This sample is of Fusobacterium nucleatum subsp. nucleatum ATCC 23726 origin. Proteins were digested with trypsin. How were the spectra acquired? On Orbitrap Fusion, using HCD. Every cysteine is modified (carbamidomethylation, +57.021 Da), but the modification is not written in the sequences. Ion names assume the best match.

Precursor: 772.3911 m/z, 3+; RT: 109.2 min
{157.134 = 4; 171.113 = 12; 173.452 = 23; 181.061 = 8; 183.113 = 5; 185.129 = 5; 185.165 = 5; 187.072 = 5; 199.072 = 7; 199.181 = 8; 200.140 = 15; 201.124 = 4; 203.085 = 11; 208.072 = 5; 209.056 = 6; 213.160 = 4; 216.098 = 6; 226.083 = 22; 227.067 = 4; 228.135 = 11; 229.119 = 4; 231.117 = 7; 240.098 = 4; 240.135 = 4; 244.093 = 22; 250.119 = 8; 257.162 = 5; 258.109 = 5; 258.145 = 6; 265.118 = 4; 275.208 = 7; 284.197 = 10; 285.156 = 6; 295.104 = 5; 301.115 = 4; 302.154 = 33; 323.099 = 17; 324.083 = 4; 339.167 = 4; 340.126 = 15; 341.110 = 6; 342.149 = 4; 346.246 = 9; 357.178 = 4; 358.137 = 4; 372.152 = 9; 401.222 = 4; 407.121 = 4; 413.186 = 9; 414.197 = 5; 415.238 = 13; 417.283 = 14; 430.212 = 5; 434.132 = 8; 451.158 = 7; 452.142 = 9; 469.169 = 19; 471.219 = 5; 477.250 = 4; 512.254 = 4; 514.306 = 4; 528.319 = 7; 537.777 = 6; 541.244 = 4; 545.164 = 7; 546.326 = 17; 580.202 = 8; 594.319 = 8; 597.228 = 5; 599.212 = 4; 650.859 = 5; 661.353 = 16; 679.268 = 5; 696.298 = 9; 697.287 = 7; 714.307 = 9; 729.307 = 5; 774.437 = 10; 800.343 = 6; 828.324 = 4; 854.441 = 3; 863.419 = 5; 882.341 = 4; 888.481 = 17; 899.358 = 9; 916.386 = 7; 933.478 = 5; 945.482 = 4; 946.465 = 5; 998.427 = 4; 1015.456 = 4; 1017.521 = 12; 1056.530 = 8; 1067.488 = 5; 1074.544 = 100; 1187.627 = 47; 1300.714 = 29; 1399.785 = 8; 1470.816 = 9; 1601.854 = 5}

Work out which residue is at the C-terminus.
K, that is, lysine.

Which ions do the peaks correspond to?
171.113 → int AV
185.165 → int VL-CO
187.072 → int GE
200.140 → int AK
201.124 → int LD-CO
203.085 → int MA
213.160 → int VL
216.098 → a2
226.083 → b2-H2O
227.067 → b2-NH3
228.135 → int QV
229.119 → int LD
231.117 → int VM
240.098 → int EQ-H2O
244.093 → b2
258.109 → int EQ
275.208 → y2
284.197 → int AVL
301.115 → int GEN
302.154 → int VMA
339.167 → int EQV-H2O
340.126 → b3-H2O
341.110 → b3-NH3
346.246 → y3
357.178 → int EQV
358.137 → b3
372.152 → int NEQ
401.222 → int VMAV
414.197 → int IGEN
415.238 → int MAVL
417.283 → y4
430.212 → int QVMA
469.169 → b4-H2O
471.219 → int NEQV
528.319 → y5-H2O
537.777 → y10 2+
546.326 → y5
594.319 → y11 2+
597.228 → b5-H2O
650.859 → y12 2+
661.353 → y6
696.298 → b6-H2O
697.287 → b6-NH3
714.307 → b6
774.437 → y7
828.324 → b7-NH3
888.481 → y8
899.358 → b8-NH3
916.386 → b8
998.427 → b9-NH3
1015.456 → b9
1017.521 → y9
1056.530 → y10-H2O
1074.544 → y10
1187.627 → y11
1300.714 → y12
1399.785 → y13
1470.816 → y14
1601.854 → y15

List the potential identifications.
ENNEQVMAVLIGENLDEAAKK
Certainty: 99%

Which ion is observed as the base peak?
m/z: 1074.544 | Ion: y10 | Description: the last 10 residues (GENLDEAAKK), charge 1+

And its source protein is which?
Electron transfer flavoprotein subunit alpha/FixB family protein (CJ209_05905, A0A2N6TJ85), residues 33 to 53; it is shared, with other genes numbering 1.

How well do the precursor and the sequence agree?
Theoretical m/z 772.3898; mass error +1.7 ppm.